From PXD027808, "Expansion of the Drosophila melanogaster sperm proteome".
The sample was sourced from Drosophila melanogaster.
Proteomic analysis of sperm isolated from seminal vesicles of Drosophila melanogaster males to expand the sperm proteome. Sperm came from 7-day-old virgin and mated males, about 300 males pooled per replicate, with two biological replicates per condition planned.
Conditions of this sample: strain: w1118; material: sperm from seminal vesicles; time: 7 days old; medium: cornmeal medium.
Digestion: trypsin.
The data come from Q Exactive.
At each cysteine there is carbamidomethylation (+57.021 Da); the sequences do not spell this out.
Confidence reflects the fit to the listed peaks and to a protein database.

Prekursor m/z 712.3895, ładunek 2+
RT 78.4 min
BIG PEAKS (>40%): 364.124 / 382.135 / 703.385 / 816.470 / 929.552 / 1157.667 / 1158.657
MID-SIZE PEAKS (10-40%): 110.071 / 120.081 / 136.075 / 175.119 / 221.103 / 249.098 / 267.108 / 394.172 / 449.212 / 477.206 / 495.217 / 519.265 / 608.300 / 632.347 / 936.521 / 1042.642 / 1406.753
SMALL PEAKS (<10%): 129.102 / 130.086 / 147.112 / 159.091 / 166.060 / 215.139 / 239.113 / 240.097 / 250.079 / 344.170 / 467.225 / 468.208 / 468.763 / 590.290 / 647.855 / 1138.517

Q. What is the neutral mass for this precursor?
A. It comes to 1422.764 Da, via (m/z − 1.00728) × 2.

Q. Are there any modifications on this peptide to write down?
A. No, none to report.

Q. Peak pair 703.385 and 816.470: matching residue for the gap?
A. Taking the difference yields 113.085, in agreement with leucine or isoleucine (L/I), residue mass 113.084.

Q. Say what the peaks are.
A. y1 +R = 175.119 | y4 +SAW = 519.265 | y5 +I = 632.347 | y6 +A = 703.385 | y7 +L = 816.470 | y8 +I = 929.552 | y9 +I = 1042.642 | y10 +D = 1157.667 | y11 2+ +H = 647.855 | b2 +EH = 267.108 | b3 +D = 382.135 | b4 +I = 495.217 | b5 +I = 608.300 | y2-NH3 = 344.170 | b2-H2O = 249.098 | b3-H2O = 364.124 | b4-H2O = 477.206 | b5-H2O = 590.290 | a2 = 239.113 | a4 = 467.225 | imm H = 110.071 | imm W = 159.091

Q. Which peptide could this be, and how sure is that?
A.
- EHDIILAISAWR: near certain, 99%

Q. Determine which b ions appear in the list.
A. b2, b3, b4 and b5.

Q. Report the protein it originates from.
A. Choline/carnitine acyltransferase domain-containing protein (Dmel\CG5265, Q9VEM4), residues 590 to 601.

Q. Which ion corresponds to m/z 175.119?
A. Ion: y1. m/z: 175.119. Corresponds to the last residue (R), charge 1+.